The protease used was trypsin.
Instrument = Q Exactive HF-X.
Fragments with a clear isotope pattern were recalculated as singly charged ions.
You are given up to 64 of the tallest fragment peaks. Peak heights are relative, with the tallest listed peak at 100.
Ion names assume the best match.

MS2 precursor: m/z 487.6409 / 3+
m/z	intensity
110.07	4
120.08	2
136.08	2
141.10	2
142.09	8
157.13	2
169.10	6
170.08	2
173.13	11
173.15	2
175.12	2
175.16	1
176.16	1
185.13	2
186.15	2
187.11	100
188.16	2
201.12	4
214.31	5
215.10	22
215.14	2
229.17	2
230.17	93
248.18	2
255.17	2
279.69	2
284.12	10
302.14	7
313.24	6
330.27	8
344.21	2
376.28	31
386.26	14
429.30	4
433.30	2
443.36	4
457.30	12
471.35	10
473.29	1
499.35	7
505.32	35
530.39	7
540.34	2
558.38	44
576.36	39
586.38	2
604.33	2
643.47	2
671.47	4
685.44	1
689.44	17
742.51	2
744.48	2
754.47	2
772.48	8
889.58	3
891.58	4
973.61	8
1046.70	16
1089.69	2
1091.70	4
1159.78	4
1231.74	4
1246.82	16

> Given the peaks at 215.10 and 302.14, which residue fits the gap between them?
Taking the difference yields 87.04, in agreement with serine (S), residue mass 87.03.

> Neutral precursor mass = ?
That works out to 1459.901 Da: (m/z − 1.00728) × 3.

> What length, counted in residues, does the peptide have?
Residue count: 9.

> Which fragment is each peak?
376.28 is y1 +K[TMT6plex]; 505.32 is y2 +E; 576.36 is y3 +A; 689.44 is y4 +I; 1046.70 is y5 +K[TMT6plex]; 1159.78 is y6 +L; 1246.82 is y7 +S; 215.10 is b2 +DV; 302.14 is b3 +S; 772.48 is b5 +LK[TMT6plex]; 284.12 is b3-H2O; 754.47 is b5-H2O; 187.11 is a2; 744.48 is a5; 157.13 is internal-IA-CO; 173.13 is internal-SL-CO; 185.13 is internal-IA; 201.12 is internal-SL; 443.36 is internal-LK[TMT6plex]-CO; 471.35 is internal-LK[TMT6plex]; 558.38 is internal-SLK[TMT6plex]; 671.47 is internal-SLK[TMT6plex]I; 230.17 is whole tag

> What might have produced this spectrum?
DVSLK[TMT6plex]IAEK[TMT6plex] (confidence 0.99)

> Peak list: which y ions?
y1, y2, y3, y4, y5, y6 and y7.

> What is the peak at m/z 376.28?
m/z 376.28: y1, the last residue (K), charge 1+.

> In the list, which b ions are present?
b2, b3 and b5.